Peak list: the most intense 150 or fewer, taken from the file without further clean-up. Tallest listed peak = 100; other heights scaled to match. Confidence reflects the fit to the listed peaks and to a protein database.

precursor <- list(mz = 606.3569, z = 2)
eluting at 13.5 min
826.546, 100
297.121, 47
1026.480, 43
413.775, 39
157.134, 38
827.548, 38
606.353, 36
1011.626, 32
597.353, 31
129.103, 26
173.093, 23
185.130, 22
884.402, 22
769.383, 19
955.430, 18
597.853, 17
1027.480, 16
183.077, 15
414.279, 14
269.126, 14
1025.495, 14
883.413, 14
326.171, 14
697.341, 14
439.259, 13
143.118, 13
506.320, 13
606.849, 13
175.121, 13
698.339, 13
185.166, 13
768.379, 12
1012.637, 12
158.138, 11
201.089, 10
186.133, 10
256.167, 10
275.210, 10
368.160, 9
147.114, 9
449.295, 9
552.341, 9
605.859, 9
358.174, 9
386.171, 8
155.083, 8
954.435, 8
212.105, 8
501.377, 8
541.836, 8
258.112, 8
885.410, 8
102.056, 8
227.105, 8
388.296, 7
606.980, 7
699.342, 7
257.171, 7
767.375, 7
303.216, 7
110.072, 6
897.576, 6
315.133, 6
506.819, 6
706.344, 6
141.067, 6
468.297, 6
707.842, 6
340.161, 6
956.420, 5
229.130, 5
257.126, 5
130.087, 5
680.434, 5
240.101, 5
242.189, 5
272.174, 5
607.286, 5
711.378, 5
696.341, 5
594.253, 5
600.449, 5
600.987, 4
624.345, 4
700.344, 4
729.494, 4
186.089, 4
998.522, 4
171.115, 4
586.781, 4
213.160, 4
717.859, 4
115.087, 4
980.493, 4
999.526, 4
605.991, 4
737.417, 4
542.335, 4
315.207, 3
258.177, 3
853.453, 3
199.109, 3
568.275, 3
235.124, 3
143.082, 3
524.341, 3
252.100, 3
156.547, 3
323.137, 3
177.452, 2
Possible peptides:
* EAGGAPEVILKK (very strong, 99%)
PTMs: none | Elemental formula: C54H94N14O17 | Calculated mass: 1210.6921 Da | Explained intensity: 52% | Bond coverage: 11 of 11 | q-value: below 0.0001 | Protein match: Crp/Fnr family transcriptional regulator (C3Y92_13465, A0A4P6HN54) | Observed mass: 1210.699 Da
Marked peaks:
mz,ion
102.056,a(1)
129.103,y(1)-H2O
130.087,y(1)-NH3
147.114,y(1)
173.093,a(2)
183.077,b(2)-H2O
185.166,int(VI-CO)
186.089,int(AGG)
199.109,int(PE-CO)
201.089,b(2)
213.160,int(VI)
227.105,int(PE)
240.101,b(3)-H2O
242.189,int(LK)
257.126,int(AGGA)
258.112,b(3)
275.210,y(2)
297.121,b(4)-H2O
315.133,b(4)
326.171,int(PEV)
358.174,a(5)
368.160,b(5)-H2O
386.171,b(5)
388.296,y(3)
413.775,y(7)(2+)
414.279,y(7)(2+) 13C
439.259,int(PEVI)
449.295,y(8)(2+)
501.377,y(4)
506.320,y(10)(2+)
506.819,y(10)(2+) 13C
541.836,y(11)(2+)
542.335,y(11)(2+) 13C
552.341,int(PEVIL)
594.253,b(7)-H2O
597.353,parent-H2O(2+)
597.853,parent-H2O(2+) 13C
600.449,y(5)
729.494,y(6)
826.546,y(7)
827.548,y(7) 13C
897.576,y(8)
1011.626,y(10)
1012.637,y(10) 13C
Further peaks fit a co-eluting peptide: AIAADAGATYER, 2+, precursor 604.80. Ions: y(1) 175.121, b(2) 185.130, b(3) 256.167, y(4) 568.275, y(6) 696.341, y(7) 767.375

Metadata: The sample: material: cells; genotype: wild type; treatment: electron donor: ethanol; dose: 20 mM; medium: sulfate basal medium with cobalt and vitamin B12; time: mid-exponential phase. Enzyme used for proteolysis: trypsin. The peptide ions were fragmented by HCD; the mass spectrometer was Orbitrap Exploris 480.